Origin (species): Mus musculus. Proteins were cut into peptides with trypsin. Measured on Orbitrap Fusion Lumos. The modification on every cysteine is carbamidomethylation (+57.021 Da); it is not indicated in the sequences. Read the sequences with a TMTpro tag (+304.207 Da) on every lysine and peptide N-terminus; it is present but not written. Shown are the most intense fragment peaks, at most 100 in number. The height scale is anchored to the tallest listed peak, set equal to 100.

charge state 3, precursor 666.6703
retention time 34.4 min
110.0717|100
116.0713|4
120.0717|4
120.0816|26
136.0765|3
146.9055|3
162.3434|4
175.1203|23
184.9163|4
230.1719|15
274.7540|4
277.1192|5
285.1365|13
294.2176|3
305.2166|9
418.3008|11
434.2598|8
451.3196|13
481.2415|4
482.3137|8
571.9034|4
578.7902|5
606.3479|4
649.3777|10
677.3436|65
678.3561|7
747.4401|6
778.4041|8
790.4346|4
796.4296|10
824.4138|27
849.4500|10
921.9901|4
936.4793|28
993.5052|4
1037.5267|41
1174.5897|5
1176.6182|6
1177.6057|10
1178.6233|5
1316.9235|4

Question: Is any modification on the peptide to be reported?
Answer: Modifications to report: none.

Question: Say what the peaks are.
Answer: y1 +R at 175.1203, y5 at 649.3777, y6 +E at 778.4041, y7 +A at 849.4500, y8 +S at 936.4793, y9 +T at 1037.5267, y10 +H at 1174.5897, b1 +E at 434.2598, b4 +GAD at 677.3436, b5 +F at 824.4138, b6^2 +H at 481.2415, y10-H2O^2 at 578.7902, internal EF at 277.1192, internal FH at 285.1365, imm H at 110.0717, imm F at 120.0816, tag ion at 305.2166

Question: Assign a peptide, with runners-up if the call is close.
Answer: EGADFHTSAEFEVVR
Match confidence: almost certain, 99%